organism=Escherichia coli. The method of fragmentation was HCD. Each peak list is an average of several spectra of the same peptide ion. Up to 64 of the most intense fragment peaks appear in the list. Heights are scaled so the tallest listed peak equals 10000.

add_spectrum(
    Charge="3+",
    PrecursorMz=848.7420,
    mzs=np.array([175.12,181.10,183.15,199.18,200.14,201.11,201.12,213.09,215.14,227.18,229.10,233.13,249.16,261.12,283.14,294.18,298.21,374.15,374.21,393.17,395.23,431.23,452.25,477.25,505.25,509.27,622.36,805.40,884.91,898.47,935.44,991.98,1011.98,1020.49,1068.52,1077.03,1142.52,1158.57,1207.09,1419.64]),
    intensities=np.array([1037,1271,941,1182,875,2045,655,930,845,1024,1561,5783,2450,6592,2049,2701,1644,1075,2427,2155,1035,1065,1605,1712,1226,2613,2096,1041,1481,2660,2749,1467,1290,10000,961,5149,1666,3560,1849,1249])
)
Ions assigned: 201.11 [a2] | 215.14 [int(LT)] | 229.10 [b2] | 233.13 [int(PY-CO)] | 261.12 [int(PY)] | 294.18 [y2] | 374.15 [b3-H2O] | 374.21 [int(PYI)] | 395.23 [y3] | 431.23 [int(PYIG)] | 452.25 [y4] | 477.25 [a4] | 505.25 [b4] | 509.27 [y5] | 622.36 [y6] | 884.91 [y15²⁺] | 898.47 [y8] | 935.44 [y16²⁺] | 991.98 [y17²⁺] | 1011.98 [y18-NH3²⁺] | 1020.49 [y18²⁺] | 1068.52 [y19-NH3²⁺] | 1077.03 [y19²⁺] | 1158.57 [y20²⁺] | 1207.09 [y21²⁺]
Proposed sequence: MPYIGLTGSYRYEDFELGGTFK, 99%
Calculated mass: 2543.2043 Da
Intensity explained: 76%
Cleavages seen: 13 of 21
Source protein: Protease 7 (ompT, P09169)
Stretches of unproven order: G8-D14, F15-E16, F21-K22